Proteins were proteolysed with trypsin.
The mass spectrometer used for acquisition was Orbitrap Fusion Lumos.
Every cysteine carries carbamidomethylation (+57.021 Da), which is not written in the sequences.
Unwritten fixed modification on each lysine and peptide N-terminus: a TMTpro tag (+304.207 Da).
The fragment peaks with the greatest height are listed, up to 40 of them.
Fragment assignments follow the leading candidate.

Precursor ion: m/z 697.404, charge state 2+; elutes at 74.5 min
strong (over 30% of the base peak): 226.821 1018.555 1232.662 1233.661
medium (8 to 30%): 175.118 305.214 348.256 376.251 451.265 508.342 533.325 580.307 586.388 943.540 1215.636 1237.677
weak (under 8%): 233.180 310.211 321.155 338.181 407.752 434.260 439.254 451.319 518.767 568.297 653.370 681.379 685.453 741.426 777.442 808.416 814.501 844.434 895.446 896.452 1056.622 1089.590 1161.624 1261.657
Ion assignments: 175.118 [y1]; 305.214 [tag ion]; 310.211 [internal PLV]; 321.155 [y2-NH3]; 338.181 [y2]; 348.256 [a1]; 376.251 [b1]; 439.254 [internal PLVE]; 451.265 [y3]; 568.297 [internal PLVEE]; 580.307 [y4]; 586.388 [b3]; 681.379 [internal PLVEEL]; 685.453 [b4]; 808.416 [y6]; 814.501 [b5]; 943.540 [b6]; 1018.555 [y8]; 1056.622 [b7]
Best hit: APLVEELYR, near certain, 99%
Elemental formula: C58[13C]7H105N13[15N]2O18 | Intensity explained: 36% | Cleavages seen: 7 of 8 | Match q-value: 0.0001 | Measured neutral mass: 1392.793 Da | Residues the ladder does not order: P2-L3